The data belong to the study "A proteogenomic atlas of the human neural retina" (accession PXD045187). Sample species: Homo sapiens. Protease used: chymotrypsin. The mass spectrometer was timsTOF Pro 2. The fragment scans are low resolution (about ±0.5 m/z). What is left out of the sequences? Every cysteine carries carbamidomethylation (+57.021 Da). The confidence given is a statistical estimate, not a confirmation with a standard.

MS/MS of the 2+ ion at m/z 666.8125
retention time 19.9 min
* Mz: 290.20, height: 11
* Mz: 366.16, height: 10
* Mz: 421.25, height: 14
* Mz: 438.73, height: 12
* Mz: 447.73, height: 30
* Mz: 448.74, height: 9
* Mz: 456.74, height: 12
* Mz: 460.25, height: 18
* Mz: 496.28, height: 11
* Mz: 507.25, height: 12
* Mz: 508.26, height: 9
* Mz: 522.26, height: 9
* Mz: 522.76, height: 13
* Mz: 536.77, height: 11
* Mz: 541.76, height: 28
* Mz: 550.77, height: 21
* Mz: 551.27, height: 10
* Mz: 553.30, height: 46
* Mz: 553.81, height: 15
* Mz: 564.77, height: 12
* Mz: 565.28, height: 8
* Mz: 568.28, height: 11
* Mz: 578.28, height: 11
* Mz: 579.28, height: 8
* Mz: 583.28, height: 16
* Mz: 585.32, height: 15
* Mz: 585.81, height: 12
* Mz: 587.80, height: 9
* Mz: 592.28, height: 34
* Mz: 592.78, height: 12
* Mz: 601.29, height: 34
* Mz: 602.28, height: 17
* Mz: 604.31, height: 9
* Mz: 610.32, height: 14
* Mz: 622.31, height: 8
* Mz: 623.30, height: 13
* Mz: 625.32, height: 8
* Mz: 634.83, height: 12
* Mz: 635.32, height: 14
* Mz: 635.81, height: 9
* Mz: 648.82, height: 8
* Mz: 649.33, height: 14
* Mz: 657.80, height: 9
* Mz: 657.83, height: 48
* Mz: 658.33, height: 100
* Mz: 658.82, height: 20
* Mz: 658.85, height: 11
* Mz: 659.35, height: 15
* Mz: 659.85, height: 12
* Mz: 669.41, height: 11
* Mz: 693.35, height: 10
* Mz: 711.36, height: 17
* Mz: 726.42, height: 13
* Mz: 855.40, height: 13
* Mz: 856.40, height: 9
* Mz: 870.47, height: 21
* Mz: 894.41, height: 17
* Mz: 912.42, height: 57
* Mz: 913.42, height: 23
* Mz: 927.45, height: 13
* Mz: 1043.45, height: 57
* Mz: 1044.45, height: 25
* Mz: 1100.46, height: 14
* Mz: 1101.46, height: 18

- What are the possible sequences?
  THSLGGGTGSGMGTL
Confidence: 99%
Could also be: none found

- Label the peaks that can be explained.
  912.42 (b_11), 1043.45 (b_12), 657.83 (precursor-H2O 2+), 553.30 (b_6), 601.29 (b_14 2+), 592.28 (b_7-H2O), 1044.45 (b_12 iso1), 913.42 (b_11 iso1), 460.25 (y_5-H2O), 711.36 (b_8), 894.41 (y_11), 1100.46 (b_13), 421.25 (y_4 or b_4-H2O), 610.32 (b_7), 855.40 (b_10), 496.28 (b_5), 290.20 (y_3), 693.35 (b_8-H2O), 856.40 (b_10 iso1), 604.31 (y_7-H2O), 622.31 (y_7), 565.28 (y_6)